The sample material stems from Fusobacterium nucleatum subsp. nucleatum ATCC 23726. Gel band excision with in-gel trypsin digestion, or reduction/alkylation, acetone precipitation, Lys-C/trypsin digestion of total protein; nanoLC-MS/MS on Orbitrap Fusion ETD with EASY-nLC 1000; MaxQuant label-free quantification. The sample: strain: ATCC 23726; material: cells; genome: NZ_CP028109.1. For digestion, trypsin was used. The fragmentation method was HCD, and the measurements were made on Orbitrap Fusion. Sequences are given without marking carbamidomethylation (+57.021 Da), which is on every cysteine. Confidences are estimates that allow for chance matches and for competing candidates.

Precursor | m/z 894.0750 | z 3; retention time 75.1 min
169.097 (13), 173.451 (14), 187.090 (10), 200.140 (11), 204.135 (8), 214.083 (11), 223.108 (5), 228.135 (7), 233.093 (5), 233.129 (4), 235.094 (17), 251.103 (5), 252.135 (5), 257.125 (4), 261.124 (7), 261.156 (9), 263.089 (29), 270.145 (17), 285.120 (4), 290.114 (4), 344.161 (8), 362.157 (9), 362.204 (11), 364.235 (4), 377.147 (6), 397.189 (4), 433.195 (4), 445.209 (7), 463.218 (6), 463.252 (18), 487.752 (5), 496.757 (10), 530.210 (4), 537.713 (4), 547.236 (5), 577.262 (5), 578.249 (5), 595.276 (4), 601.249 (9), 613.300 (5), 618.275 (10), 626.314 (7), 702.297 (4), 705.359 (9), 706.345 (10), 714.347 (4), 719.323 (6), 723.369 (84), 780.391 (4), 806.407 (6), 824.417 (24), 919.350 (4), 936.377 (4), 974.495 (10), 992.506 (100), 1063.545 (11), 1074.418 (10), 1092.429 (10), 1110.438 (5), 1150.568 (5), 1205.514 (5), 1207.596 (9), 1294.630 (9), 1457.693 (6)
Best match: MMVANATGCSSIYSGSAPATPYTTNK [99%]
Elemental formula: C112H178N30O40S3
Precursor mass error: +2.0 ppm
Share of listed intensity explained: 80%
Bonds covered: 20 of 25
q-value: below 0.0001
Assigned peaks:
m/z 169.10: internal-AP
m/z 223.11: internal-YS-CO
m/z 233.09: internal-YS-H2O
m/z 233.13: internal-PY-CO
m/z 235.09: a2
m/z 251.10: internal-YS
m/z 252.14: internal-PAT-H2O
m/z 257.13: internal-ANA
m/z 261.12: internal-PY
m/z 261.16: y2
m/z 263.09: b2
m/z 270.15: internal-PAT
m/z 362.16: b3
m/z 362.20: y3
m/z 433.20: b4
m/z 463.22: internal-TPYT
m/z 463.25: y4
m/z 487.75: y9-H2O(2+)
m/z 496.76: y9(2+)
m/z 530.21: b5-NH3
m/z 547.24: b5
m/z 577.26: internal-PYTTN
m/z 601.25: b6-NH3
m/z 618.28: b6
m/z 626.31: y5
m/z 702.30: b7-NH3
m/z 705.36: y6-H2O
m/z 706.35: y6-NH3
m/z 719.32: b7
m/z 723.37: y6
m/z 806.41: y7-H2O
m/z 824.42: y7
m/z 919.35: b9-NH3
m/z 936.38: b9
m/z 974.50: y9-H2O
m/z 992.51: y9
m/z 1063.55: y10
m/z 1092.43: b11-H2O
m/z 1110.44: b11
m/z 1150.57: y11
m/z 1205.51: b12-H2O
m/z 1207.60: y12
m/z 1294.63: y13
m/z 1457.69: y14